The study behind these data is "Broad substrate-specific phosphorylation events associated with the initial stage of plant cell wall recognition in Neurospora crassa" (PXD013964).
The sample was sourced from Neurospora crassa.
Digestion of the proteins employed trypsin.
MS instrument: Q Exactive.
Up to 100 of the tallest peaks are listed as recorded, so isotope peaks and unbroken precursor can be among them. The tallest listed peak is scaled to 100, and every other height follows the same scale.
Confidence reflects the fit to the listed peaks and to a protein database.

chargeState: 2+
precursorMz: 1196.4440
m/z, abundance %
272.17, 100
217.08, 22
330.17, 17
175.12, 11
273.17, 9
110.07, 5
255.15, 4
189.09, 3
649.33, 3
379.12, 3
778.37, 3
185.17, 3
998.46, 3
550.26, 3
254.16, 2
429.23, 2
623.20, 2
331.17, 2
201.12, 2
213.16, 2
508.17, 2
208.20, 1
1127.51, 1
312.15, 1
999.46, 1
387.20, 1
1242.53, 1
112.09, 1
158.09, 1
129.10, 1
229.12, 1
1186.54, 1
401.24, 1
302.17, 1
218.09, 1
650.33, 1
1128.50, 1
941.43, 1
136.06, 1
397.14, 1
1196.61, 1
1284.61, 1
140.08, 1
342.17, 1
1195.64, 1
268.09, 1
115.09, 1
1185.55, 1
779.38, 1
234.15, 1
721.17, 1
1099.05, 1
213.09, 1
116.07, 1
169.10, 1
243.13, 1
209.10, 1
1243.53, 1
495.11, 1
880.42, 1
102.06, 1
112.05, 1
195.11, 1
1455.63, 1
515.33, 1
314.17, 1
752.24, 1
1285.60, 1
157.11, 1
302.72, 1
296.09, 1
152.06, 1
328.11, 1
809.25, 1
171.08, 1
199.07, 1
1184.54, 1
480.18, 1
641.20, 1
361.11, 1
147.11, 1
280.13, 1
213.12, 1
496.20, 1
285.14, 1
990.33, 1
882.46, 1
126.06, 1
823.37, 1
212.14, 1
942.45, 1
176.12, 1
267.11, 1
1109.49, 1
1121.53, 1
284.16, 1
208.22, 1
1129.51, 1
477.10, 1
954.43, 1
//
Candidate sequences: {"SELVES[Phospho]DT[Phospho]EDEGYEVYDPR": "confident"}
Formula: C94H140N22O47P2
Precursor mass error: +0.8 ppm
Bonds covered: 13 of 18
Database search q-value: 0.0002
Neutral mass: 2390.873 Da
Labelled peaks:
175.12: y1 +R
272.17: y2 +P
387.20: y3 +D
550.26: y4 +Y
649.33: y5 +V
778.37: y6 +E
941.43: y7 +Y
998.46: y8 +G
1127.51: y9 +E
1242.53: y10 +D
217.08: b2 +SE
330.17: b3 +L
429.23: b4 +V
157.11: y1-H2O
158.09: y1-NH3
254.16: y2-H2O
255.15: y2-NH3
1109.49: y9-H2O
199.07: b2-H2O
312.15: b3-H2O
189.09: a2
302.17: a3
401.24: a4
185.17: int LV-CO
201.12: int VE-CO
213.09: int DP
213.16: int LV
229.12: int VE
243.13: int EL
102.06: imm. E
112.09: imm. R-NH3
176.12: y1 isotope
218.09: b2 isotope
273.17: y2 isotope
331.17: b3 isotope
650.33: y5 isotope
779.38: y6 isotope
999.46: y8 isotope
1243.53: y10 isotope